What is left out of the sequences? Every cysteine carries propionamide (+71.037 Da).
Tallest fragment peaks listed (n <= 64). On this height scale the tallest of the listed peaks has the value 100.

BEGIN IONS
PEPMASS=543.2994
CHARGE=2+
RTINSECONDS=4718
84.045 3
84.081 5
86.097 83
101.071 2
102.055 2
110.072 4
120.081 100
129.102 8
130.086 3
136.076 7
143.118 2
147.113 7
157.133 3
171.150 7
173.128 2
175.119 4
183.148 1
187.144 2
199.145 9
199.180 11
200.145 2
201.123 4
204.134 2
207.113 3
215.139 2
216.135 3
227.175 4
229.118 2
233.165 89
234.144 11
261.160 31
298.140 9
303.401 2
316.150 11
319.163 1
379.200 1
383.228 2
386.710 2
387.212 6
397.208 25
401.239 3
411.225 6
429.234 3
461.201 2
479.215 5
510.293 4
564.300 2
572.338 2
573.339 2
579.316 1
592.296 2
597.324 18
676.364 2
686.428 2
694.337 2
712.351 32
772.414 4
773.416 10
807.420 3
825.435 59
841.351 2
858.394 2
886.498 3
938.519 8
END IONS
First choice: FLIDSIYSK - high
PTMs: none
Formula: C52H80N10O15
Monoisotopic mass: 1084.5805 Da
Precursor error: +3.5 ppm
Bonds covered: 8 of 8
Protein: Ran-binding protein 6 (RANBP6, O60518)
Location: 143-151
Protein's organism: Homo sapiens
Neutral mass: 1084.584 Da
Ions assigned: [(84.081, "Imm-K-17"), (86.097, "Imm-L/I"), (120.081, "Imm-F"), (129.102, "y1-18"), (130.086, "y1-17"), (136.076, "Imm-Y"), (147.113, "y1"), (173.128, "int(SI-28)"), (199.180, "int(LI-28)"), (201.123, "int(SI)"), (216.135, "y2-18"), (227.175, "int(LI)"), (229.118, "int(ID)"), (233.165, "a2"), (234.144, "y2"), (261.160, "b2"), (298.140, "int(IDS-18)"), (316.150, "int(IDS)"), (379.200, "y3-18"), (397.208, "y3"), (429.234, "int(LIDS)"), (479.215, "int(DSIY)"), (510.293, "y4"), (579.316, "y5-18"), (597.324, "y5"), (694.337, "y6-18"), (712.351, "y6"), (807.420, "y7-18"), (825.435, "y7"), (938.519, "y8")]

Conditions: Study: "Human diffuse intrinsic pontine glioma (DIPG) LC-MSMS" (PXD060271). Organism(s): Homo sapiens. Digestion enzyme: trypsin. Instrument: Q Exactive HF, HCD.